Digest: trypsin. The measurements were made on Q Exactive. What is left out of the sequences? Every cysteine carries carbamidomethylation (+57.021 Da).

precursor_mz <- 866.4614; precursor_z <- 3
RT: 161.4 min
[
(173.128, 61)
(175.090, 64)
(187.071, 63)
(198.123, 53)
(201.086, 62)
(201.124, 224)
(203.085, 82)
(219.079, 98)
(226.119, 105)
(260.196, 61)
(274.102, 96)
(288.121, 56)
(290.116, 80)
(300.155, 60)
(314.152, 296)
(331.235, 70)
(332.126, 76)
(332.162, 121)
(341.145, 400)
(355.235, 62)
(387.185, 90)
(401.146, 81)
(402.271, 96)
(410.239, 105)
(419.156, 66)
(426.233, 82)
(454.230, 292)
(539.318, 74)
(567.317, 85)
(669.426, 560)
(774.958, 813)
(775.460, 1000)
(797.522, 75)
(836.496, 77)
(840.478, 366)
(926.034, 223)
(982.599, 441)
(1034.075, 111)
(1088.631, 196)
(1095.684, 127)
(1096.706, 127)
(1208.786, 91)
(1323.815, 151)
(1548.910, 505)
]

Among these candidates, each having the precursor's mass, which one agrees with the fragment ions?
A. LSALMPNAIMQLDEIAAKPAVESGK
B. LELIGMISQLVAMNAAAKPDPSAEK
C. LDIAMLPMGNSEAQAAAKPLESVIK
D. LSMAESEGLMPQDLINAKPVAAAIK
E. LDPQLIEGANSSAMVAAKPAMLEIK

Answer: D

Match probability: 0.99
Matched peaks: a2 173.128, internal MA-CO 175.090, internal EG 187.071, internal PQ-CO 198.123, internal AE 201.086, b2 201.124, internal MA 203.085, internal SM 219.079, internal PQ 226.119, y2 260.196, internal SEG 274.102, internal AES 288.121, internal SMA 290.116, internal EGL 300.155, b3-H2O 314.152, y3 331.235, internal MAE 332.126, b3 332.162, internal PQD 341.145, internal SEGL 387.185, y4 402.271, internal PVAAA 410.239, internal SMAE 419.156, internal PQDL 454.230, internal PQDLI 567.317, y7 669.426, y15²⁺ 774.958, y15²⁺ M+1 775.460, y8 797.522, y16²⁺ 840.478, y10 982.599, y11 1095.684, y12 1208.786, y13 1323.815, y15 1548.910